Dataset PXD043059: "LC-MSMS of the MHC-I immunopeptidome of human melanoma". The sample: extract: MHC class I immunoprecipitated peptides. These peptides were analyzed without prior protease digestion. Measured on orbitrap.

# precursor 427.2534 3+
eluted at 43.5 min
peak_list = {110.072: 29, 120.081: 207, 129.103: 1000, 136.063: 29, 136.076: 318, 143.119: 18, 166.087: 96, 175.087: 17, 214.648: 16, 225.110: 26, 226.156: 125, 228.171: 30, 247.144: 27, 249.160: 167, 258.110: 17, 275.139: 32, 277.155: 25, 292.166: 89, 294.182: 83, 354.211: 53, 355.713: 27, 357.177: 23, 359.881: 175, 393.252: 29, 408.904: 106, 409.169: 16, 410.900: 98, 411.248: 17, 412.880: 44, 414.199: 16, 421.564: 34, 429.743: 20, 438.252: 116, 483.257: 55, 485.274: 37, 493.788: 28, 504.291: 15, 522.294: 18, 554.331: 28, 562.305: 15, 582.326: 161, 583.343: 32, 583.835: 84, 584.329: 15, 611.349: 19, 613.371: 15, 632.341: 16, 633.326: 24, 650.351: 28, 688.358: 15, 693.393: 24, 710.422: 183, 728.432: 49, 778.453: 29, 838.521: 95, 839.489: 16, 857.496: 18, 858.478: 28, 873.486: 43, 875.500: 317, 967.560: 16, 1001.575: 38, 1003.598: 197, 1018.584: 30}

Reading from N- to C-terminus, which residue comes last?
Phenylalanine, symbol F.

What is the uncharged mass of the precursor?
Subtract 1.00728 from the m/z and multiply the result by 3: 1278.738 Da.

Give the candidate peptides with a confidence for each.
LYKPKQEVKF - 99%

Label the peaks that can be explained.
166.09	y1
294.18	y2
393.25	y3
522.29	y4
650.35	y5
778.45	y6
875.50	y7
438.25	y7^2
1003.60	y8
583.84	y9^2
277.16	b2
493.79	b8^2
632.34	y5-H2O
633.33	y5-NH3
857.50	y7-H2O
858.48	y7-NH3
429.74	y7-NH3^2
485.27	b4-NH3
613.37	b5-NH3
249.16	a2
357.18	internal QEV
483.26	internal PKQE
582.33	internal PKQEV
710.42	internal PKQEVK
120.08	immonium F
136.08	immonium Y

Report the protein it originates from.
CD109 antigen (CD109, Q6YHK3), residues 139 to 148.

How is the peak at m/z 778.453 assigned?
m/z 778.453 is assigned as y6, that is, the last 6 residues (KQEVKF), charge 1+.

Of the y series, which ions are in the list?
y1, y2, y3, y4, y5, y6, y7, y8 and y9.

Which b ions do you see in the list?
b2 and b8.